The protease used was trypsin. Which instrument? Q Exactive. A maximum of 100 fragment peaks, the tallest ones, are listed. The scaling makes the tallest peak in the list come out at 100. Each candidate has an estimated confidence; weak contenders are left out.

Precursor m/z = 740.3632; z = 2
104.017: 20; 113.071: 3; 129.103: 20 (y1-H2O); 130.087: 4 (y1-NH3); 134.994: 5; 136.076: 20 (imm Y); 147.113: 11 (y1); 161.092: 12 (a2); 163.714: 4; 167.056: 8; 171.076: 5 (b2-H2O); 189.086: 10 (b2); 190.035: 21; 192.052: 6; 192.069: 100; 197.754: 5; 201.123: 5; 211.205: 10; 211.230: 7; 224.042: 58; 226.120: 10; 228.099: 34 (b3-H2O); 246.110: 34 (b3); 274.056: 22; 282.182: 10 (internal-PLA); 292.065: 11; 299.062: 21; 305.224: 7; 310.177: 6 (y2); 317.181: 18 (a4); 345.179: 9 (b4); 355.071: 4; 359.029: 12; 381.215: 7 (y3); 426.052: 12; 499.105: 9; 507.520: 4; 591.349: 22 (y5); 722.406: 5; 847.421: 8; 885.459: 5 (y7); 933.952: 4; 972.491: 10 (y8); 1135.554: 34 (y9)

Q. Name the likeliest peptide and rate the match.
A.
  TSGVYSYMPLAYK, confident, 99%

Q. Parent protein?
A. Proline--tRNA ligase (proS, O31755), residues 36 to 48.

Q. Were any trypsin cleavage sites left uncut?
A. Missed sites: 0.

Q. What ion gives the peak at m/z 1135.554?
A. m/z 1135.554 is identified as y9, representing the last 9 residues (YSYMPLAYK), charge 1+.